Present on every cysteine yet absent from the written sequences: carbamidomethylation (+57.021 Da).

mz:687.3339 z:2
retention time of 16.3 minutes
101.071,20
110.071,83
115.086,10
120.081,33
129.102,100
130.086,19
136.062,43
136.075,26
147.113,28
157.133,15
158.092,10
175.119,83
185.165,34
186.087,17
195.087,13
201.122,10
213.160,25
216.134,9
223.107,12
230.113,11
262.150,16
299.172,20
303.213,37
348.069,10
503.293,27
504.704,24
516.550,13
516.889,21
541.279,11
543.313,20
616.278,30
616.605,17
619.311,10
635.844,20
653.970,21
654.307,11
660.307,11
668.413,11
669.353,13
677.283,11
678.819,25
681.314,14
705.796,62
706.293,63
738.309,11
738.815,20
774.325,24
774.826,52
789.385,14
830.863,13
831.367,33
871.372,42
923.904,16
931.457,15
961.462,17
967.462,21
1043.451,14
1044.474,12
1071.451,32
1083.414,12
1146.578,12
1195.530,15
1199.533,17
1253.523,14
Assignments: 175.119: y1 +R, 303.213: y2 +K, 503.293: y4 +AE, 967.462: y7 +YWD, 871.372: b6, 1071.451: b8 +AE, 158.092: y1-NH3, 223.107: a2, 1043.451: a8, 678.819: precursor-NH3(2+), 136.075: imm(Y)
Putative peptide: SYRYWDAEKR
Estimated confidence: fairly confident, 90%
Elemental formula: C62H88N18O18 | Monoisotopic mass: 1372.6524 Da | Precursor error: +0.6 ppm | Matched intensity: 22% | Cleavages seen: 4 of 9 | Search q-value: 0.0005 | Species: Homo sapiens | Residues the ladder does not order: S1-R3, Y4-D6, A7-E8

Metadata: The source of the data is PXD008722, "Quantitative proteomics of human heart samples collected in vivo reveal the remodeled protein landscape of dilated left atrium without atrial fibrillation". Species: Homo sapiens. Recorded for this sample: material: right atrium biopsy; clinical group: mitral valve regurgitation; fraction: 9. Protease: trypsin. Instrument: Q Exactive (fragmentation by HCD).